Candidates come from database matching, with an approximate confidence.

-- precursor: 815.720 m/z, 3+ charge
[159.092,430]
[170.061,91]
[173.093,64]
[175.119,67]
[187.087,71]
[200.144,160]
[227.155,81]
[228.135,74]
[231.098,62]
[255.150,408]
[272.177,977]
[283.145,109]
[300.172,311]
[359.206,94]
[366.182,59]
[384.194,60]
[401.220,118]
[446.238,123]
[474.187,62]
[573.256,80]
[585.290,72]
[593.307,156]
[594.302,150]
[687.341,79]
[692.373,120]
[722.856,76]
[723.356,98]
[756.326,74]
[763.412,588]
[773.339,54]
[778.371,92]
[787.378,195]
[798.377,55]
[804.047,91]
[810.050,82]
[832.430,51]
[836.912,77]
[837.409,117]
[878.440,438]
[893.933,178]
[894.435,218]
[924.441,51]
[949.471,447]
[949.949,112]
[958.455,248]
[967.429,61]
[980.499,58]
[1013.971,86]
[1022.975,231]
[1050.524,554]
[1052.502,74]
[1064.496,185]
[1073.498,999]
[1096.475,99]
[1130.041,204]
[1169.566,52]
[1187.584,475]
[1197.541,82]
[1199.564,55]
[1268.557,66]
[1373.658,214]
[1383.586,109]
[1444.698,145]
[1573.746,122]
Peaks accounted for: y1 at 175.119, y3 at 359.206, y4 at 446.238, y5 at 593.307, y6 at 692.373, y7 at 763.412, y8 at 878.440, y9 at 949.471, y10 at 1050.524, y11 at 1187.584, y11^2+ at 594.302, y12 at 1373.658, y12^2+ at 687.341, y13 at 1444.698, y13^2+ at 722.856, y14 at 1573.746, y14^2+ at 787.378, y15^2+ at 836.912, y16^2+ at 893.933, y17^2+ at 958.455, y18^2+ at 1022.975, y19^2+ at 1073.498, y20^2+ at 1130.041, b2 at 300.172, b3 at 401.220, y11-H2O at 1169.566, y11-H2O^2+ at 585.290, y14-H2O^2+ at 778.371, y17-NH3^2+ at 949.949, y18-H2O^2+ at 1013.971, y19-H2O^2+ at 1064.496, b6-NH3 at 756.326, a2 at 272.177, p-NH3^3+ at 810.050, internal TA at 173.093, internal TE at 231.098, internal TEEN at 474.187, immonium W at 159.092, y13^2+ M+1 at 723.356, y15^2+ M+1 at 837.409, y16^2+ M+1 at 894.435
Sequence: WLTEENVEAWHTAN[Deamidated]AVFSPSR
Conf.: confident, 99%
PTMs: deamidation on N14 | Elemental formula: C110H157N29O35 | Source protein: Alpha-2-macroglobulin-P (A2m, Q6GQT1) | Location: 442-462 | Precursor neutral mass: 2444.138 Da | Stretches of unproven order: P19-S20

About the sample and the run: The sample analysed here came from Mus musculus. EVs from digested placenta isolated by size exclusion chromatography; proteins stacked in SDS-PAGE gel band, reduced, alkylated, trypsin digested; nanoLC EASY-Spray C18, 3 h gradient, Orbitrap Fusion, HCD. Protease for the digest: trypsin. Acquisition was done on Orbitrap Fusion.